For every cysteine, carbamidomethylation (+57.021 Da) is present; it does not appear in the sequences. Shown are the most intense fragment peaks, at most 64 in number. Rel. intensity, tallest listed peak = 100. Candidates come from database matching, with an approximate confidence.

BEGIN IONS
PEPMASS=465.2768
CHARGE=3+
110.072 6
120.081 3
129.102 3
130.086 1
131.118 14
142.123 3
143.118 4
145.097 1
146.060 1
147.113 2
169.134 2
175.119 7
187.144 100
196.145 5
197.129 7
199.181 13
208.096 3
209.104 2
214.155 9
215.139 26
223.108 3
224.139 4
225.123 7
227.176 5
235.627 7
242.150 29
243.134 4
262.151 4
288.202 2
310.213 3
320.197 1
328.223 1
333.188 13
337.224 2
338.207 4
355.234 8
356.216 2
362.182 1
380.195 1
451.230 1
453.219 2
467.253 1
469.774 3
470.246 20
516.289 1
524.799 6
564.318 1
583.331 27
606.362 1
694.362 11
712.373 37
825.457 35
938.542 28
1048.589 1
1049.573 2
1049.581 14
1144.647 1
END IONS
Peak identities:
175.119	y1
262.151	y2
333.188	y3
470.246	y4
235.627	y4(2+)
583.331	y5
712.373	y6
825.457	y7
938.542	y8
469.774	y8(2+)
215.139	b2
328.223	b3
453.219	y4-NH3
694.362	y6-H2O
1048.589	y9-H2O
1049.573	y9-NH3
524.799	y9-H2O(2+)
197.129	b2-H2O
310.213	b3-H2O
187.144	a2
199.181	int LL-CO
209.104	int HA
214.155	int LQ-CO
225.123	int IE-H2O
227.176	int LL
242.150	int LQ
243.134	int IE
338.207	int LIE-H2O
355.234	int LLQ
356.216	int LIE
362.182	int ELH-H2O
380.195	int ELH
451.230	int ELHA
110.072	H immonium
First choice: TLLQLIELHASR (high)
Modifications: none
Elemental formula: C62H108N18O18
Monoisotopic mass: 1392.8089 Da
Precursor error: -0.2 ppm
Matched intensity: 86%
Backbone bonds with an ion: 10 of 11
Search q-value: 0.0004

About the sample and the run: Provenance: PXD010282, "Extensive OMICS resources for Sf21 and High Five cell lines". Species listed for the study: Spodoptera frugiperda and Trichoplusia ni. The sample: strain: Sf21; material: cells; extract: tryptic peptides, high pH reversed-phase prefractionated; method: MaxQuant Andromeda peak list, HCD FTMS. Digestion was done with trypsin. Where isotope peaks gave a fragment's charge, it was converted to its singly charged m/z.